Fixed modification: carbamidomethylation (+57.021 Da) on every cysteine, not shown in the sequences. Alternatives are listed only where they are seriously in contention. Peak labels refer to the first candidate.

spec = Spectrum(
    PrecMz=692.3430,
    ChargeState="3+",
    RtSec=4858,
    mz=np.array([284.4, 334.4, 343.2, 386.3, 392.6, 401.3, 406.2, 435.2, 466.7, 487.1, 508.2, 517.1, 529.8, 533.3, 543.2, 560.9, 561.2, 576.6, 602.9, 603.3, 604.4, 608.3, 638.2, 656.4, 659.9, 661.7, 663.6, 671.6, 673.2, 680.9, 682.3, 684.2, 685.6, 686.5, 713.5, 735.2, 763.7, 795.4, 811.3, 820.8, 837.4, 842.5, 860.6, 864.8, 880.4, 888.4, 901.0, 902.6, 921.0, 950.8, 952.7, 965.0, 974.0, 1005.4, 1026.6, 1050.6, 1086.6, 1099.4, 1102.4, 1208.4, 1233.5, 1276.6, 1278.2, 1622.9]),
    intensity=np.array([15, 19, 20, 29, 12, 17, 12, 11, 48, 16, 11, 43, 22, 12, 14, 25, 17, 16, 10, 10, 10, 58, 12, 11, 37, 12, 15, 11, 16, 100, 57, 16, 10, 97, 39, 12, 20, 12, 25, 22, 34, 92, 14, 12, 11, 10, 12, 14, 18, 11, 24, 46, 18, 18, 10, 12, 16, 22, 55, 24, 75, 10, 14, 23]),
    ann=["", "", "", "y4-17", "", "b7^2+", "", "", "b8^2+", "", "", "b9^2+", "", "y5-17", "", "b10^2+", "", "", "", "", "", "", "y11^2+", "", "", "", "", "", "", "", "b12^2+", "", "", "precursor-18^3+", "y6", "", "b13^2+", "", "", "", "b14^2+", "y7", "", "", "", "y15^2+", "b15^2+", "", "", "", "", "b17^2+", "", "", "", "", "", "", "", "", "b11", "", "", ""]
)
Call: GLEHQHVMTSLEYFQGAK
How sure: 99%
Precursor error: +6.2 ppm | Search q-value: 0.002 | Protein match: NADH:flavin oxidoreductase family protein (dnm_035140, A0A975GN75) | Protein's organism: Desulfonema magnum | Neutral mass: 2074.007 Da | Stretches of unproven order: G1-E3, H4-V7, G16-A17

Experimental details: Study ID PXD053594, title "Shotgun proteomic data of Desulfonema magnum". Organism: Desulfonema magnum str. Montpellier. Conditions of this sample: material: cells; medium: succinate; extract: whole-cell lysate, in-solution tryptic digest (shotgun). Proteins were subjected to digestion with trypsin. Spectra were acquired on Bruker Daltonics amaZon series. Fragment masses are of low resolution, good to about 0.5 m/z.